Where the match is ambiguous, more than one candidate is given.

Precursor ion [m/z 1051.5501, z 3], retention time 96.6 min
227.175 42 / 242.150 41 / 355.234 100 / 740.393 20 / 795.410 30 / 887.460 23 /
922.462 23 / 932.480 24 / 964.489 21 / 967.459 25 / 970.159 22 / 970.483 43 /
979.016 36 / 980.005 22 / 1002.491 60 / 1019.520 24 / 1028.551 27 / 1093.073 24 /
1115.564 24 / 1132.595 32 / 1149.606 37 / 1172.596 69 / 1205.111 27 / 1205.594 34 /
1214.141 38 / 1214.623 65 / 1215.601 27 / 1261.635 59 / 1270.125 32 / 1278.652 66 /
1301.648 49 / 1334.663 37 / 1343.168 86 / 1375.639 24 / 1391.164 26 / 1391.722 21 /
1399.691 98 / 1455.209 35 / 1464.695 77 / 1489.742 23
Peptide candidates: {"LLQLEEENQVLELLIHRDGDFQELMK": "90%"}
Elemental formula: C139H226N36O45S | Monoisotopic mass: 3151.6224 Da | Precursor mass error: +1.9 ppm | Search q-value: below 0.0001
Fragment matches: 227.175 (b(2)), 242.150 (LQ internal), 355.234 (b(3)), 795.410 (y(6)), 922.462 (y(15)++), 967.459 (y(8)), 979.016 (y(16)++), 1028.551 (y(17)++), 1149.606 (y(19)++), 1205.111 (y(20)-H2O++), 1205.594 (y(20)-NH3++), 1214.141 (y(20)++), 1270.125 (y(21)-NH3++), 1278.652 (y(21)++), 1334.663 (y(22)-NH3++), 1343.168 (y(22)++), 1375.639 (y(11)), 1399.691 (y(23)++), 1455.209 (y(24)-NH3++)

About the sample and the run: Sample source (organism): Mus musculus. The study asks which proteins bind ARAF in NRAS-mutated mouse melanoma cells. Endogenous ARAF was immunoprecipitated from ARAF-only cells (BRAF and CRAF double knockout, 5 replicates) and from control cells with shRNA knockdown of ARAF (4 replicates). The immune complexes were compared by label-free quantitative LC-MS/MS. Experimental condition: strain: NRAS-mutated mouse melanoma cells; material: cultured melanoma cells; medium: HAM F-12 with 10% fetal bovine serum; extract: anti-ARAF immunoprecipitation, on-bead tryptic digest. Proteolysis: trypsin. The instrument in this experiment was Q Exactive HF-X; ions were fragmented by HCD.